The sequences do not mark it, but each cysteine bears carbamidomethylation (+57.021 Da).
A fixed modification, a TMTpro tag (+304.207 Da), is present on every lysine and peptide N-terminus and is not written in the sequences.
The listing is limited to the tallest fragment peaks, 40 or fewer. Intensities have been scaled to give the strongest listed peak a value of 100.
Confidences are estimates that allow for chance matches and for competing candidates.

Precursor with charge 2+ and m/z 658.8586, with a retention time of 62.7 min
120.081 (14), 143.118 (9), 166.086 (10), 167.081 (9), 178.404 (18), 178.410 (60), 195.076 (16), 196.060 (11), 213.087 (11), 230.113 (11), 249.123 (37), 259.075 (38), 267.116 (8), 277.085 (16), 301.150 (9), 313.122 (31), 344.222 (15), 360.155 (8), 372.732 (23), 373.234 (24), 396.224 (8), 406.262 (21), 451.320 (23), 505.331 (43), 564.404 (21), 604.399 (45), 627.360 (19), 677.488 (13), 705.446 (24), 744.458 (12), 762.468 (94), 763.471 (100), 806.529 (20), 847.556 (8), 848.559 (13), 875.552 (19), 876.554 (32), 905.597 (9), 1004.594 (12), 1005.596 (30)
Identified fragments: 166.086 [y1 +F], 313.122 [y2 +M[Oxidation]], 406.262 [b1 +T], 505.331 [b2 +V], 604.399 [b3 +V], 705.446 [b4 +T], 762.468 [b5 +G], 875.552 [b6 +I], 1004.594 [b7 +E], 249.123 [y2-CH4SO], 744.458 [b5-H2O], 847.556 [a6], 120.081 [Imm-F]
Match: TVVTGIEM[Oxidation]F
P(correct): 0.99
Modified residues: oxidation on M8
Calculated mass: 1315.7018 Da
Error: +0.6 ppm
Backbone bonds with an ion: 8 of 8
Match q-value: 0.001
Source protein: Elongation factor Tu, mitochondrial (TUFM, P49411)
Termini: one end was not made by the enzyme

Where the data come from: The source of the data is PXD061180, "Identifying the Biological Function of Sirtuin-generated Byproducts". The sample analysed here came from Homo sapiens. Sample conditions: strain: HCT116; material: cell lysate; extract: soluble fraction after 48-58 °C heat gradient; multiplexed treatments: water control, O-acetyl-ADP-ribose, ADP-ribose, nicotinamide, NAD, AMP (1 mM each). Digestion: trypsin. Recorded with HCD fragmentation (instrument: Orbitrap Fusion Lumos).